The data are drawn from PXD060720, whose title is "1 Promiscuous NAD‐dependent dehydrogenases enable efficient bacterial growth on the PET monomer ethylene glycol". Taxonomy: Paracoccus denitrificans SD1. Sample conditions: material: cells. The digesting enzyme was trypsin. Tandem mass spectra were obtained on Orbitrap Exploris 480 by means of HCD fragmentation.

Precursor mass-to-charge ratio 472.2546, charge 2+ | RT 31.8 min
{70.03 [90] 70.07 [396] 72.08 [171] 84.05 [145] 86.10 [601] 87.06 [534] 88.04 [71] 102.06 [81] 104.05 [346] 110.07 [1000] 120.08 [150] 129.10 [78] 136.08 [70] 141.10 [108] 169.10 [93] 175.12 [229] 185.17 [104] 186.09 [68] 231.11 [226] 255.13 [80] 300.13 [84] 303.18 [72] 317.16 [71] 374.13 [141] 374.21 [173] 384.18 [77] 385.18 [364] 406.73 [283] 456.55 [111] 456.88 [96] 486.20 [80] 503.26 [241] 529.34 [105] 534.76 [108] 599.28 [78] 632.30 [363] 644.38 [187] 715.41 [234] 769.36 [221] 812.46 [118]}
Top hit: MPAN(+0.98)GAIIR
P(correct): 99%
PTMs: deamidation on N4
Theoretical neutral mass: 942.4957 Da
Error: -1.1 ppm
Intensity explained: 33%
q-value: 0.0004
Taxon: Paracoccus denitrificans
Residues the ladder does not order: G5-I8
Identified fragments: imm(P) at 70.07, imm(L/I) at 86.10, imm(M) at 104.05, y1 at 175.12, b3 at 300.13, y8++ at 406.73, y5 at 529.34, y6 at 644.38, y7 at 715.41, y8 at 812.46